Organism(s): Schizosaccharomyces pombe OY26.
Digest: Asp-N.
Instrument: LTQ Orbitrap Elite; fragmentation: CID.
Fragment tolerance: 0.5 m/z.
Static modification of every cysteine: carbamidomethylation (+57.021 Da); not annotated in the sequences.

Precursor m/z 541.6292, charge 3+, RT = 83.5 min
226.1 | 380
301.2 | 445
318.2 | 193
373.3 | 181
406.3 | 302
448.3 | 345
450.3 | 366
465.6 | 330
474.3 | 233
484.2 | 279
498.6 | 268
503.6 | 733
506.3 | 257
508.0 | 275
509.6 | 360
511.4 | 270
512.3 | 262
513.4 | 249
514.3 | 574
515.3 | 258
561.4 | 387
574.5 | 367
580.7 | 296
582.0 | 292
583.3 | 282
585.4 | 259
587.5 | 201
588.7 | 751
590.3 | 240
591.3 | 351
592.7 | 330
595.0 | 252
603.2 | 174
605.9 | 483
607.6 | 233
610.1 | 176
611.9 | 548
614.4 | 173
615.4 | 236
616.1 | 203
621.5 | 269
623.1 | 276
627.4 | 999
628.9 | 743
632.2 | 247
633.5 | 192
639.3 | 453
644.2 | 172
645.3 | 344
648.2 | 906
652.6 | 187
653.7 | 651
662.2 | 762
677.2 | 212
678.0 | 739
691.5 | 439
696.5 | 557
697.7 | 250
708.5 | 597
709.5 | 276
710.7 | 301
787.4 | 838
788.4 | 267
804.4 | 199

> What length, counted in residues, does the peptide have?
Its length is 13 residues.

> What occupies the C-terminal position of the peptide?
Glycine, written G.

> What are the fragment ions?
301.2 y3 +PKG; 448.3 y4 +F; 561.4 y5 +I; 708.5 y6 +F; 611.9 y10 2+; 514.3 b4; 627.4 b5 +L; 787.4 b6 +C; 710.7 b11 2+; 373.3 a3; 515.3 b4 M+1; 709.5 y6 M+1; 788.4 b6 M+1

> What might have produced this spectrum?
DRELLCKFIFPKG
Match probability: 99%

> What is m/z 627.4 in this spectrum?
You are looking at b5 at m/z 627.4, which corresponds to the first 5 residues (DRELL), charge 1+.